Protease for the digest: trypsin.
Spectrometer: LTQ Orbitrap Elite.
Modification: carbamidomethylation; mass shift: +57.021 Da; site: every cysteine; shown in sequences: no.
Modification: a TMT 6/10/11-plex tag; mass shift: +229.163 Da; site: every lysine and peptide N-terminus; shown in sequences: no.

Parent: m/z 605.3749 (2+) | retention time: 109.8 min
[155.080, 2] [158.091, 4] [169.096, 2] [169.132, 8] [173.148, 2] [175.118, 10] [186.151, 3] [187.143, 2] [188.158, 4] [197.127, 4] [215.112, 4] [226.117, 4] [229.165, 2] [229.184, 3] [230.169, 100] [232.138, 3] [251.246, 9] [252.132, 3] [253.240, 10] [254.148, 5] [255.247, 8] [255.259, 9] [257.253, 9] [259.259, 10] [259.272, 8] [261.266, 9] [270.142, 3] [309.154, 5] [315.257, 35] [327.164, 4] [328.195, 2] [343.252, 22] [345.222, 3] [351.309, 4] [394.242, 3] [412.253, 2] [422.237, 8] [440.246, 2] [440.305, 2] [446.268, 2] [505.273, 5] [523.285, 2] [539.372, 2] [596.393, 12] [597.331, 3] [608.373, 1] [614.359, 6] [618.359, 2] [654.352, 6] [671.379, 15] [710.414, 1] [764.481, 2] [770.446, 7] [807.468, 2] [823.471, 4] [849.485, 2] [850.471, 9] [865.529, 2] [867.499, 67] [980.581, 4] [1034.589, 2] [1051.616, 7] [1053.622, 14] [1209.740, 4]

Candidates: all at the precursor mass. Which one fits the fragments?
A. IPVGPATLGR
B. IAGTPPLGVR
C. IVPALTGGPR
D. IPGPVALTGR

A
Totals of matched b and y ions: 14 for A, 3 for B, 5 for C and 8 for D.

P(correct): 99%
Peak annotations:
cleaved tag 230.169
y9+ 867.499
a1+ 315.257
b1+ 343.252
y7+ 671.379
b4+ 596.393
y1+ 175.118
y9-NH3+ 850.471
int. PV-CO 169.132
int. PVGPA 422.237
y8+ 770.446
y6+ 614.359
y7-NH3+ 654.352
int. PVG 254.148
prec+ 1209.740
int. GPAT 327.164
y1-NH3+ 158.091
y2-NH3+ 215.112
int. GPA 226.117
int. PV 197.127
int. PAT-H2O 252.132
y6-NH3+ 597.331
y3+ 345.222
y2+ 232.138
int. PAT 270.142
b3+ 539.372
y9-H2O+ 849.485
b2+ 440.305
int. GP 155.080
y3-NH3+ 328.195
int. PVGPAT 523.285
y4+ 446.268
int. PATLG 440.246
b7+ 865.529
b6+ 764.481
int. PA 169.096